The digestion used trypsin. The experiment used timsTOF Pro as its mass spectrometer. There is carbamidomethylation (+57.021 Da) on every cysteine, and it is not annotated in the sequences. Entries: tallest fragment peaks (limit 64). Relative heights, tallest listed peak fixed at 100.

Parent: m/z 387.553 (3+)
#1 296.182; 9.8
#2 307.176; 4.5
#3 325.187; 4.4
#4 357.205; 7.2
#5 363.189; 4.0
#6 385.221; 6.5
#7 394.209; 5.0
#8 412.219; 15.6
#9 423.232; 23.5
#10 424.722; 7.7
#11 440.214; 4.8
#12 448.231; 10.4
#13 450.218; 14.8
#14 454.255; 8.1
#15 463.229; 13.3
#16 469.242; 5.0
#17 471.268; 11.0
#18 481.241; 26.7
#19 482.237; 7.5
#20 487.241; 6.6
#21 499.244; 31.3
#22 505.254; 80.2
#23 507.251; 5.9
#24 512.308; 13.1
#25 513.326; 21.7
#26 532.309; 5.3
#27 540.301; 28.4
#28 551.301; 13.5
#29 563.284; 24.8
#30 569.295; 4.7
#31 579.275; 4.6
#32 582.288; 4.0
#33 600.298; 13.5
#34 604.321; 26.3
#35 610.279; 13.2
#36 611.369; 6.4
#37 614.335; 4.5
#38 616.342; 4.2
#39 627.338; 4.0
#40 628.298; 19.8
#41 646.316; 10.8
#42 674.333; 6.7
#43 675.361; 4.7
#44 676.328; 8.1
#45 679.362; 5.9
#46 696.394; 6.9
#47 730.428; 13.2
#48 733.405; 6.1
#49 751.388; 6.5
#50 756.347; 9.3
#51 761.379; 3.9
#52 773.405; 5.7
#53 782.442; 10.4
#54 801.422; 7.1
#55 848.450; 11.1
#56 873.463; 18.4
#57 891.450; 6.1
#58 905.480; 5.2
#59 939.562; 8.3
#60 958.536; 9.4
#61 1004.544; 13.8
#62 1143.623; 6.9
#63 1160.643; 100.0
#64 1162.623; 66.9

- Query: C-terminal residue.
  R = arginine.

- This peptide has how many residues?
  Number of residues: 9.

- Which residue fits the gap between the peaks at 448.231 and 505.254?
  The peaks are 57.023 apart, matching glycine (G) with residue mass 57.021.

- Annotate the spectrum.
  b2-NH3+ = 296.182 | y7++ = 424.722 | y3+ = 448.231 | y4-H2O+ = 487.241 | y4+ = 505.254 | b4-NH3+ = 540.301 | y5+ = 604.321 | PFVGCL internal = 674.333 | b6-NH3+ = 696.394 | y6+ = 751.388 | y7+ = 848.450 | y8+ = 1004.544 | p+ = 1160.643

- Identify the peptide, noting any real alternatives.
  #1 RRPFVGCLR - near certain, 99%